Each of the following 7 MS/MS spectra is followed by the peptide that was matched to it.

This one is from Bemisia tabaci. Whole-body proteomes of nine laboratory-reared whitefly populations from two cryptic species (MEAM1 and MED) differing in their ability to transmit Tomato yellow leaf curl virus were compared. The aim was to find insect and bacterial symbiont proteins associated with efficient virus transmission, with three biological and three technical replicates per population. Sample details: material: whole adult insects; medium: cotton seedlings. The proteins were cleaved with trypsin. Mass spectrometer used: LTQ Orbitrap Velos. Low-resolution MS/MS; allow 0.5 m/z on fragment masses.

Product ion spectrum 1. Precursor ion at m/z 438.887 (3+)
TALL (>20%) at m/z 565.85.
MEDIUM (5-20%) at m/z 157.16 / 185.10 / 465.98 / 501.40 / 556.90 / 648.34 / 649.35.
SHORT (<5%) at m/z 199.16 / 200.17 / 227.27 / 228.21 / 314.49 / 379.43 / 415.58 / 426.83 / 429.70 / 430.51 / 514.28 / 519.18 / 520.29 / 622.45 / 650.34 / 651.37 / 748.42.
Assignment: ALEAGHLEDFGR - good
PTMs: none; Molecular formula: C57H87N17O19; Matched intensity: 71%; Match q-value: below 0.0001; Species: Bemisia tabaci; Residues whose order the peaks leave open: G5-R12
Peak assignments: 465.98 -> y8²⁺; 501.40 -> y9²⁺; 565.85 -> y10²⁺; 622.45 -> y11²⁺; 415.58 -> y11³⁺; 185.10 -> b2; 556.90 -> y10-H2O²⁺

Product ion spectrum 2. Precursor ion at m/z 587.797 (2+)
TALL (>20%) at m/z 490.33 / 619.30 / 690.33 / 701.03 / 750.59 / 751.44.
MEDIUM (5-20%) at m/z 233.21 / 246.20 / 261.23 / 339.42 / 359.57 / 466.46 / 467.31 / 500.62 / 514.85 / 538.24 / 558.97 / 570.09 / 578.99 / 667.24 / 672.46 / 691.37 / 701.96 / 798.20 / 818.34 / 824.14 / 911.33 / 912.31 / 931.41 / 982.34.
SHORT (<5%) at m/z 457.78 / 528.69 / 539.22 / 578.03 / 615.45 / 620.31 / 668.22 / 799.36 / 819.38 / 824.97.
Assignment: ENLQAEMLAR - firm
PTMs: none; Molecular formula: C48H83N15O17S; Matched intensity: 40%; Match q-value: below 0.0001; Species: Bemisia tabaci; Residues whose order the peaks leave open: E1-N2, M7-L8, A9-R10
Peak assignments: 246.20 -> y2; 490.33 -> y4; 619.30 -> y5; 690.33 -> y6; 818.34 -> y7; 931.41 -> y8; 466.46 -> y8²⁺; 672.46 -> y6-H2O; 467.31 -> b4-H2O; 538.24 -> b5-H2O; 667.24 -> b6-H2O; 578.99 -> precursor-H2O²⁺; 620.31 -> y5+i; 691.37 -> y6+i; 819.38 -> y7+i

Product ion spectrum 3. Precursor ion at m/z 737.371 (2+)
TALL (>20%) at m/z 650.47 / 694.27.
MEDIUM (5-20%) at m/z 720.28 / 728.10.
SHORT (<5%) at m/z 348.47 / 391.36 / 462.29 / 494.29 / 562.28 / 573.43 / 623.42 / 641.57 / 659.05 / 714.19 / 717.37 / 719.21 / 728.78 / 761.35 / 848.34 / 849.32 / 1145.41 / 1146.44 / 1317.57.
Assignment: SSPGPSLSAQGGVSSR - good
PTMs: none; Molecular formula: C59H100N20O24; Matched intensity: 70%; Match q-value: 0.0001; Species: Bemisia tabaci; Residues whose order the peaks leave open: P3-G4, P5-L7, S8-Q10, G11-R16
Peak assignments: 562.28 -> y6; 848.34 -> y9; 573.43 -> y12²⁺; 650.47 -> y14²⁺; 694.27 -> y15²⁺; 849.32 -> y9+i

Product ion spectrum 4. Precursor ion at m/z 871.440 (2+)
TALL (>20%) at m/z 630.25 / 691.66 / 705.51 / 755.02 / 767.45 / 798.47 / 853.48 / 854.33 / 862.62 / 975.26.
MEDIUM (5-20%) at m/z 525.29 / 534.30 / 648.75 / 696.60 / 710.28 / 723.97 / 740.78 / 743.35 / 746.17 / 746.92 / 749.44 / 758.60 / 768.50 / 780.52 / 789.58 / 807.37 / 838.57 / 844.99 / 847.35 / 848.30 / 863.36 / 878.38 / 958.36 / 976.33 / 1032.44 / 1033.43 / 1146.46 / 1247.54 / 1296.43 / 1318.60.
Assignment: AHSQATNHQPSHLVSK - firm
PTMs: none; Molecular formula: C73H116N26O24; Matched intensity: 64%; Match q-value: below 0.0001; Species: Bemisia tabaci; Residues whose order the peaks leave open: A1-S3, P10-H12
Peak assignments: 767.45 -> y7; 1032.44 -> y9; 1146.46 -> y10; 1247.54 -> y11; 1318.60 -> y12; 723.97 -> y13²⁺; 710.28 -> b7; 847.35 -> b8; 975.26 -> b9; 1296.43 -> b12; 648.75 -> b12²⁺; 705.51 -> b13²⁺; 755.02 -> b14²⁺; 798.47 -> b15²⁺; 749.44 -> y7-H2O; 878.38 -> y8-NH3; 958.36 -> b9-NH3; 862.62 -> precursor-H2O²⁺; 768.50 -> y7+i; 848.30 -> b8+i; 976.33 -> b9+i; 1033.43 -> y9+i

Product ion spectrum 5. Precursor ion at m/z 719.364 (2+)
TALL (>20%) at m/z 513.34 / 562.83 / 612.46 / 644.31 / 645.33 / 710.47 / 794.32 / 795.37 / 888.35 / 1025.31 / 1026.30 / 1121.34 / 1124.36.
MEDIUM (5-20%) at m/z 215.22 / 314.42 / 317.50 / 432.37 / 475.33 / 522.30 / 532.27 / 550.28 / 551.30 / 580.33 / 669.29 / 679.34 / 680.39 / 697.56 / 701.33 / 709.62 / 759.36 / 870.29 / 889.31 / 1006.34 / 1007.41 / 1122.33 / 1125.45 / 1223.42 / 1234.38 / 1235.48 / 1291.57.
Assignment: TLVVHEDPDDLGK - firm
PTMs: none; Molecular formula: C62H100N16O23; Matched intensity: 92%; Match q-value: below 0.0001; Residues whose order the peaks leave open: P8-D9
Peak assignments: 432.37 -> y4; 644.31 -> y6; 759.36 -> y7; 888.35 -> y8; 1025.31 -> y9; 513.34 -> y9²⁺; 1124.36 -> y10; 562.83 -> y10²⁺; 1223.42 -> y11; 612.46 -> y11²⁺; 669.29 -> y12²⁺; 215.22 -> b2; 550.28 -> b5; 679.34 -> b6; 794.32 -> b7; 1006.34 -> b9; 1121.34 -> b10; 1234.38 -> b11; 1291.57 -> b12; 870.29 -> y8-H2O; 532.27 -> b5-H2O; 522.30 -> a5; 710.47 -> precursor-H2O²⁺; 551.30 -> b5+i; 645.33 -> y6+i; 680.39 -> b6+i; 795.37 -> b7+i; 889.31 -> y8+i; 1026.30 -> y9+i; 1122.33 -> b10+i; 1125.45 -> y10+i; 1235.48 -> b11+i

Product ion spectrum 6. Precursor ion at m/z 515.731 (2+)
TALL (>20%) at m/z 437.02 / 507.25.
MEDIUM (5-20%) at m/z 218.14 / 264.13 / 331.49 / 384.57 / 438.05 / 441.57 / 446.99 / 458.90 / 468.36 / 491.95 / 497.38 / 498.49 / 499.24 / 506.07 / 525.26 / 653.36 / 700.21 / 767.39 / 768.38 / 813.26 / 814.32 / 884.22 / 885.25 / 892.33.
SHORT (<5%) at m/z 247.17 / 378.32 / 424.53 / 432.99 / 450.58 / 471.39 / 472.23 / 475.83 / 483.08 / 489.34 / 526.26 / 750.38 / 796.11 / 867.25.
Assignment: C[Methylthio]NNQGHIAK - firm
PTMs: methylthio (MMTS) blocking on C1; Molecular formula: C40H67N15O13S2; Matched intensity: 39%; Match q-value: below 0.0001; Species: Bemisia tabaci; Residues whose order the peaks leave open: C1-N2
Peak assignments: 218.14 -> y2; 468.36 -> y4; 525.26 -> y5; 653.36 -> y6; 767.39 -> y7; 384.57 -> y7²⁺; 264.13 -> b2; 506.07 -> b4; 700.21 -> b6; 813.26 -> b7; 884.22 -> b8; 750.38 -> y7-NH3; 867.25 -> b8-NH3; 526.26 -> y5+i; 768.38 -> y7+i; 814.32 -> b7+i; 885.25 -> b8+i

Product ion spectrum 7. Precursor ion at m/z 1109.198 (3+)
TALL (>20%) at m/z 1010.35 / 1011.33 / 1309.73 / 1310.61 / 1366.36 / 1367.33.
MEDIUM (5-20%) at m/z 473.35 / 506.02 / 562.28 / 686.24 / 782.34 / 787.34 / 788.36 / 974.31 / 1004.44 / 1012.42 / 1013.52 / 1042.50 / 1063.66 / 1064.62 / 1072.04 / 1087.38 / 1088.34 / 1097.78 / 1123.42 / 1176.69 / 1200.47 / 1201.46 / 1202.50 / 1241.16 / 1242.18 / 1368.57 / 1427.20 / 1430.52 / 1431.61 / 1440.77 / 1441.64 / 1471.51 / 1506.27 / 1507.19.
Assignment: NSIMC[Methylthio]LHEIITGLQFNVNELPMGHDGLQR - good
PTMs: methylthio (MMTS) blocking on C5; Molecular formula: C142H229N41O43S4; Matched intensity: 59%; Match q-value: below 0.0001; Species: Bemisia tabaci; Residues whose order the peaks leave open: N1-I3, T11-L13, Q14-E19, P21-M22, G23-D25, G26-R29
Peak assignments: 782.34 -> y7; 1010.35 -> y9; 1123.42 -> y10; 562.28 -> y10²⁺; 1063.66 -> y19²⁺; 1176.69 -> y21²⁺; 1241.16 -> y22²⁺; 1309.73 -> y23²⁺; 1366.36 -> y24²⁺; 1440.77 -> y25²⁺; 1506.27 -> y26²⁺; 974.31 -> b8; 1087.38 -> b9; 1200.47 -> b10; 1471.51 -> b13; 1427.20 -> b25²⁺; 1011.33 -> y9+i; 1201.46 -> b10+i